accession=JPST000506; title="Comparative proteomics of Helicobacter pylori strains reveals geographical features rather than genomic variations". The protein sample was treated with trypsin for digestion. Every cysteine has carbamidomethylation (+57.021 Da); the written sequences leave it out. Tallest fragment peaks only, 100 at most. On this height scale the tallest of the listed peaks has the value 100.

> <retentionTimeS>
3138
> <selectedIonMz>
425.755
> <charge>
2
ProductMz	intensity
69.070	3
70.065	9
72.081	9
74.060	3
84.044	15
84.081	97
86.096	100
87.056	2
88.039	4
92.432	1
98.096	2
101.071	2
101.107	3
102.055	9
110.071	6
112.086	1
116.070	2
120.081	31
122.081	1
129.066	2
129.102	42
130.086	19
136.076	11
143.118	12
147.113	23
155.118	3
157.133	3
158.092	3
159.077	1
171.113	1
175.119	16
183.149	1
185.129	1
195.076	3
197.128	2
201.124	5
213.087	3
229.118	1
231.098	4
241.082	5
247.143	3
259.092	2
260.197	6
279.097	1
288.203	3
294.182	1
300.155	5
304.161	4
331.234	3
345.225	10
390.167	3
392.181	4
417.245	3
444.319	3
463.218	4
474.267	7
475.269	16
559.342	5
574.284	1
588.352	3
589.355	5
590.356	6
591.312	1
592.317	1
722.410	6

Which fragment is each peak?
147.11: y1 +K, 260.20: y2 +I, 331.23: y3 +A, 444.32: y4 +L, 559.34: y5 +D, 722.41: y6 +Y, 591.31: b5, 129.10: y1-H2O, 130.09: y1-NH3, 390.17: b3-NH3, 574.28: b5-NH3, 101.11: a1, 417.25: prec-NH3^2+, 300.16: internal DLA, 392.18: internal YDL, 463.22: internal YDLA, 84.08: imm(K-NH3), 86.10: imm(L/I), 88.04: imm(D), 136.08: imm(Y)

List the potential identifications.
{"KYDLAIK": "near certain"}

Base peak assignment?
That peak, m/z 86.096, is imm(L/I): the immonium ion of leucine or isoleucine.